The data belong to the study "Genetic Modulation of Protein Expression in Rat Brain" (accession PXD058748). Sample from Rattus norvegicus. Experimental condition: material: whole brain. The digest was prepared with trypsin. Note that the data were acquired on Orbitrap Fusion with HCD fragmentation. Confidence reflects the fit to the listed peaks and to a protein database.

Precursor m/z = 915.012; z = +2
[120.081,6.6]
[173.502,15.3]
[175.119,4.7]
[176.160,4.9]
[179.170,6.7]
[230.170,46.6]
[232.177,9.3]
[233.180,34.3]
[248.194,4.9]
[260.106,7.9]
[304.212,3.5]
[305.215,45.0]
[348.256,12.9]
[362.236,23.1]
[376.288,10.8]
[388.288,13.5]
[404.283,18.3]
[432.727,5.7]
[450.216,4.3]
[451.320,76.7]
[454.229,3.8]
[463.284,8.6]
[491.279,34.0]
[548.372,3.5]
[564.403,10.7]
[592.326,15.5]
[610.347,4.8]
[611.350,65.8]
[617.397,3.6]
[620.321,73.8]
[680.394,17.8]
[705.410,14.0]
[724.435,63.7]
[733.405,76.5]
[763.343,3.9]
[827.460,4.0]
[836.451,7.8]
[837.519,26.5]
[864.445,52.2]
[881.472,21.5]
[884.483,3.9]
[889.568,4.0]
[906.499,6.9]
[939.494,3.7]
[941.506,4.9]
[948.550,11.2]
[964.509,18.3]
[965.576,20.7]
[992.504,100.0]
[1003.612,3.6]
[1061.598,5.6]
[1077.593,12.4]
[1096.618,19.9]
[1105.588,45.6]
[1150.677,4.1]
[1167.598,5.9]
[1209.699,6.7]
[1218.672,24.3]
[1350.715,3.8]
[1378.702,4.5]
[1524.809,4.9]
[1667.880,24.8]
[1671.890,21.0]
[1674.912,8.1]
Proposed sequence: (+304.21)-GEELMQILC(+57.02)K(+304.21)
Confidence: 0.99
Modified residues: a TMTpro tag on the N-terminus, carbamidomethylation on C9 and a TMTpro tag on K10
Monoisotopic mass: 1828.0084 Da
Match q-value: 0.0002
From protein: CD34 antigen (Predicted) (Cd34, A0A0G2K983)
Taxon: Rattus norvegicus
Observed mass: 1828.009 Da
Residues whose order the peaks leave open: none
Fragment ions: 260.106 internal MQ, 305.215 cleaved tag, 362.236 b1, 451.320 y1, 463.284 a2, 491.279 b2, 592.326 a3, 611.350 y2, 620.321 b3, 705.410 a4, 724.435 y3, 733.405 b4, 836.451 a5, 837.519 y4, 864.445 b5, 906.499 prec-NH3^2+, 948.550 y5-NH3, 964.509 a6, 965.576 y5, 992.504 b6, 1077.593 a7, 1096.618 y6, 1105.588 b7, 1209.699 y7, 1218.672 b8, 1350.715 a9, 1378.702 b9
Probable co-eluting peptide: (+304.21)-VFEFGGPEVLK(+304.21) [z=2] - 564.403 y2, 680.394 b3, 827.460 b4, 884.483 b5, 889.568 y5, 941.506 b6, 1003.612 y7, 1150.677 y8, 1167.598 b8